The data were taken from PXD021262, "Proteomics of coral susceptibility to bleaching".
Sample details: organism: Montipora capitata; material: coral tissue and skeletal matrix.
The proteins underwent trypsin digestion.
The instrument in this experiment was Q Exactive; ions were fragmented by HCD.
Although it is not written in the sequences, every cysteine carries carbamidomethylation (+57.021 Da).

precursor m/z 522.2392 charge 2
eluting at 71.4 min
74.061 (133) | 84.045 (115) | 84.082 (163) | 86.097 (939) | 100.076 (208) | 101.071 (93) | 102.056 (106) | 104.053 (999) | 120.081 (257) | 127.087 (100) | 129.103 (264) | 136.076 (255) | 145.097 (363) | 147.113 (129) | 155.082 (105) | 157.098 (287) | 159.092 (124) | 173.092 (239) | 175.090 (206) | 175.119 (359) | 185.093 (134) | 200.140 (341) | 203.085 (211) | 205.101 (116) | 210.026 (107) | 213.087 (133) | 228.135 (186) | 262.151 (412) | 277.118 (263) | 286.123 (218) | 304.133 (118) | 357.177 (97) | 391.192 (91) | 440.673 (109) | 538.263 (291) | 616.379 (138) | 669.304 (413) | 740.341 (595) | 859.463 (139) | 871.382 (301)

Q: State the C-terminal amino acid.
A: The residue is lysine (K).

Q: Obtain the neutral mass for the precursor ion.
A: Computed: 1042.464 Da. Method: (m/z − 1.00728) × 2.

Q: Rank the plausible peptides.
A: TAMASQFCK, high, 98%

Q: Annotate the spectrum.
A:
y1 +K	147.113
y5	669.304
y6 +A	740.341
y7 +M	871.382
b2 +TA	173.092
b3 +M	304.133
y1-H2O	129.103
b2-H2O	155.082
b3-H2O	286.123
a1	74.061
a2	145.097
immonium Q-NH3	84.045
immonium K-NH3	84.082
immonium Q	101.071
immonium M	104.053
immonium F	120.081

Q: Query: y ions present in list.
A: y1, y5, y6 and y7.